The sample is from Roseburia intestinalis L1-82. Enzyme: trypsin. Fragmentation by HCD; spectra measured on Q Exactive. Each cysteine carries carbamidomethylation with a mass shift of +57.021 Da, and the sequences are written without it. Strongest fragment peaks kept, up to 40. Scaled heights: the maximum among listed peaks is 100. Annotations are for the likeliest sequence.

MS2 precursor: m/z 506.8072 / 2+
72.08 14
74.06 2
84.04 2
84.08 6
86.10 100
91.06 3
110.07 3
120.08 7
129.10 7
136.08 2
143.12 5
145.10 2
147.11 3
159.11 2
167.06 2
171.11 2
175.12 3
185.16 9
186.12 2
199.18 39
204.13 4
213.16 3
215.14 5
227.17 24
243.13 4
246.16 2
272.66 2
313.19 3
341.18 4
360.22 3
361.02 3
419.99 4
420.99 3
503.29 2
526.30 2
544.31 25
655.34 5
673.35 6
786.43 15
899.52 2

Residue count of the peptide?
Residue count: 10.

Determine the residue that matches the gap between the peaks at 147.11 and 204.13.
gap=57.02; residue=glycine (G); residue mass=57.02

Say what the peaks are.
72.08 [Imm-V] | 84.04 [Imm-E-H2O] | 84.08 [Imm-K-NH3] | 86.10 [Imm-L/I] | 129.10 [y1-H2O] | 147.11 [y1] | 186.12 [y2-H2O] | 199.18 [a2] | 204.13 [y2] | 215.14 [internal IE-CO] | 227.17 [b2] | 243.13 [internal IE] | 272.66 [y6++] | 341.18 [internal PSGV] | 360.22 [y4] | 526.30 [y6-H2O] | 544.31 [y6] | 655.34 [y7-H2O] | 673.35 [y7] | 786.43 [y8] | 899.52 [y9]

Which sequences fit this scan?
{"ILIEPSGVGK": "99%"}

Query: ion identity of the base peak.
That's Imm-L/I at m/z 86.10, in other words the immonium ion of leucine or isoleucine.

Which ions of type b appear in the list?
b2.